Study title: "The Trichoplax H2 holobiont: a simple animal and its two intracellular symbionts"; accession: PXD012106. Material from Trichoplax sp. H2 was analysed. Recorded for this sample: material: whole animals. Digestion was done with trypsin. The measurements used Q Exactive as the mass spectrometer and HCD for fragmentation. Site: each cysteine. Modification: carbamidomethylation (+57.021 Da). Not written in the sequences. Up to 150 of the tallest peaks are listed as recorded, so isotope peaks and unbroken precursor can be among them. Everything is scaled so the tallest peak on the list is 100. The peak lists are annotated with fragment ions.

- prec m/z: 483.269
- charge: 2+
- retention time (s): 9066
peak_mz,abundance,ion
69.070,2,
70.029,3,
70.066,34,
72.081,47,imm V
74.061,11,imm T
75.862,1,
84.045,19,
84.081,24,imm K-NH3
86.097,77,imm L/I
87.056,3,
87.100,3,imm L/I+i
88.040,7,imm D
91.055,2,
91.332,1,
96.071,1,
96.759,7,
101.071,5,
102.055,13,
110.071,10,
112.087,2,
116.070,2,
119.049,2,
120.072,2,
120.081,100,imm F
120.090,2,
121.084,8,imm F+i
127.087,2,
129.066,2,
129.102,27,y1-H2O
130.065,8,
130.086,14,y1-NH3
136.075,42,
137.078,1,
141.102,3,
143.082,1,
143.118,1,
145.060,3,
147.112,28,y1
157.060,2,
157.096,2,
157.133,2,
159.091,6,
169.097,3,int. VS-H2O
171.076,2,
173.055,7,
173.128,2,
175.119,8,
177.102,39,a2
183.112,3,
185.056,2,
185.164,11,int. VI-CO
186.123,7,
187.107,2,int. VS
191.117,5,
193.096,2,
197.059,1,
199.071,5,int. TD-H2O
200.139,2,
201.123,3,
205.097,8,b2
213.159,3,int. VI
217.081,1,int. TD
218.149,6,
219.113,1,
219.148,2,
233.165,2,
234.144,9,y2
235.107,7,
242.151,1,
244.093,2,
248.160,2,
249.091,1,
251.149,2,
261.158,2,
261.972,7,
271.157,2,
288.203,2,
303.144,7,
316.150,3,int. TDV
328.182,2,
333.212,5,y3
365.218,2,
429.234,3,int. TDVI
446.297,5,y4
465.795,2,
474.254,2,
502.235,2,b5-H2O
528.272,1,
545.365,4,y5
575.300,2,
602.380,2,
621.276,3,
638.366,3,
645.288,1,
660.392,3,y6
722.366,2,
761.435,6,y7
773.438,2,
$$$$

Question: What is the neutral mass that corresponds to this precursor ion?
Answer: It is 964.523 Da, since (m/z − 1.00728) × 2 gives that value.

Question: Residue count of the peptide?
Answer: The peptide is 9 residues long.

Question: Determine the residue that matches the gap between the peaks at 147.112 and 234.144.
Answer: The residue mass of serine (S) is 87.032, which matches the gap of 87.032.

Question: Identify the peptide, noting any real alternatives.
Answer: GFTDVIVSK
Confidence in the match: 99%
Close rivals: none

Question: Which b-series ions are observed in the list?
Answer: b2.

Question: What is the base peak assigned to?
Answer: m/z 120.081 is due to imm F, that is, the immonium ion of phenylalanine.